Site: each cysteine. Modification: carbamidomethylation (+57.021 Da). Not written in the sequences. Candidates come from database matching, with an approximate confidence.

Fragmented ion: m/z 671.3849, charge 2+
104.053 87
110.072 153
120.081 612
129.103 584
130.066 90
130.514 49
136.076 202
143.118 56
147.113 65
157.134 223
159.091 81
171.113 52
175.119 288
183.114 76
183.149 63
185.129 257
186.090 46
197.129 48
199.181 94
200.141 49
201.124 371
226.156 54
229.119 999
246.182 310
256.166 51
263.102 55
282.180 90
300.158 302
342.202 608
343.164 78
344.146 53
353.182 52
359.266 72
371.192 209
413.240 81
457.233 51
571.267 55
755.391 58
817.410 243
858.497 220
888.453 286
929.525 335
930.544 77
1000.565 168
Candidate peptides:
  LDLAAGVDVEIKV (99%)
Modifications: none; Calculated monoisotopic mass: 1340.7551 Da; Mass error: +0.1 ppm; Explained intensity: 55%; Protein: Small ribosomal subunit protein uS10 (rpsJ, A1B026); Residues: 90-102; Organism: Paracoccus denitrificans; Order not fixed by the main ion series: L1-D2, G6-D8, V9-E10, K12-V13
Interpreted peaks: 157.13 int. LA-CO, 185.13 int. LA, 201.12 a2, 229.12 b2, 246.18 y2, 256.17 int. LAA, 300.16 int. DLA, 342.20 b3, 343.16 int. AGVD, 344.15 int. DVE, 359.27 y3, 371.19 int. DLAA, 413.24 b4, 457.23 int. DVEI, 755.39 b8, 858.50 y8, 929.53 y9, 1000.57 y10

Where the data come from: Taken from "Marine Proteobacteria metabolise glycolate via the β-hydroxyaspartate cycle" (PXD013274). Sample organism: Paracoccus denitrificans PD1222. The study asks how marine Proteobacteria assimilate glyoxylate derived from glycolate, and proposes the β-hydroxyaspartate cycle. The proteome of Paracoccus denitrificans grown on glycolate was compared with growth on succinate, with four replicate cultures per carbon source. Recorded for this sample: strain: PD1222; material: cells; time: mid-exponential phase; extract: SDS lysate, tryptic peptides (SP3). The peptides result from digestion with trypsin. Instrument for these spectra: Q Exactive.